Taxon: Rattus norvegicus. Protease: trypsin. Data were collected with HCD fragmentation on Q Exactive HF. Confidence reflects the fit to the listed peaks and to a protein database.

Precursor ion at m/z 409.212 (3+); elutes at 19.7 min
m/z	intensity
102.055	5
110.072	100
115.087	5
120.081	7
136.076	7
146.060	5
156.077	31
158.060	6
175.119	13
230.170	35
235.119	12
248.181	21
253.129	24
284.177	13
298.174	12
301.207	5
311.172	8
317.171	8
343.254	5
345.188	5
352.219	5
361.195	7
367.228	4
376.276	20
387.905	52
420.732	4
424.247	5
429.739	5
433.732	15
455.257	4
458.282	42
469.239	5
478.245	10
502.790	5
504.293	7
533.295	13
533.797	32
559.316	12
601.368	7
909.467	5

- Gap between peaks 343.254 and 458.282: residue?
  Gap 115.028: aspartate (D), residue mass 115.027.

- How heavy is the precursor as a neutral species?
  By the relation M = (m/z − 1.00728) × 3, M is 1224.614 Da.

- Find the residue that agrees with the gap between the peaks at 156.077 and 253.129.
  The separation is 97.052, consistent with proline (P) at residue mass 97.053.

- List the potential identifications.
  [+229.1629]-IDHSGFSPH (prob. 98%)

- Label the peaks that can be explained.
  110.072  imm(H)
120.081  imm(F)
156.077  y1
230.170  tag ion
235.119  y2-H2O
253.129  y2
298.174  b3^2+
343.254  b1
361.195  b5-H2O^2+
458.282  b2
478.245  b7-H2O^2+